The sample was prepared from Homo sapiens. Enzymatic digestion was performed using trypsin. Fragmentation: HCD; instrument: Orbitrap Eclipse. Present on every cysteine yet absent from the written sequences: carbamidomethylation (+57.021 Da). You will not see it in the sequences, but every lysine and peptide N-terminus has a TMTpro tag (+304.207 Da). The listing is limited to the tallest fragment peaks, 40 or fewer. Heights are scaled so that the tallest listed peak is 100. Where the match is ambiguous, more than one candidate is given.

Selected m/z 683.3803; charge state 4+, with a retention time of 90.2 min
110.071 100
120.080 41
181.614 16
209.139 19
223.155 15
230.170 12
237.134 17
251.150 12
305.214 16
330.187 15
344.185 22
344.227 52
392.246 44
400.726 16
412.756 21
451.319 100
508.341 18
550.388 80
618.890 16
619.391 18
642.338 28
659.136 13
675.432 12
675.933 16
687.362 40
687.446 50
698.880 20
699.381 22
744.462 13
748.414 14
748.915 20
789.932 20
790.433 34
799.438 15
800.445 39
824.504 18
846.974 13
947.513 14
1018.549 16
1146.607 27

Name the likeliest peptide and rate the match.
- SPS(ph)ELFAQHIVTIVHHVK | fairly confident, 85%
- S(ph)PSELFAQHIVTIVHHVK | doubtful, 15%

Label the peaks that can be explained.
y1 at 451.319, y2 at 550.388, y3 at 687.446, y3++ at 344.227, y4 at 824.504, y4++ at 412.756, y8++ at 618.890, y9++ at 675.432, b1 at 392.246, b4-H3PO4 at 687.362, b5-H3PO4 at 800.445, b6-H3PO4 at 947.513, b7-H3PO4 at 1018.549, b8-H3PO4 at 1146.607, b9-H3PO4++ at 642.338, b10-H3PO4++ at 698.880, b11-H3PO4++ at 748.414, int. VH-CO at 209.139, int. HI-CO at 223.155, int. VH at 237.134, int. HI at 251.150, immonium H at 110.071, immonium F at 120.080, intact tag at 305.214, y8++ isotope at 619.391, y9++ isotope at 675.933, b10-H3PO4++ isotope at 699.381, b11-H3PO4++ isotope at 748.915

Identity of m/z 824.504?
m/z 824.504 is due to y4, that is, the last 4 residues (HHVK), charge 1+.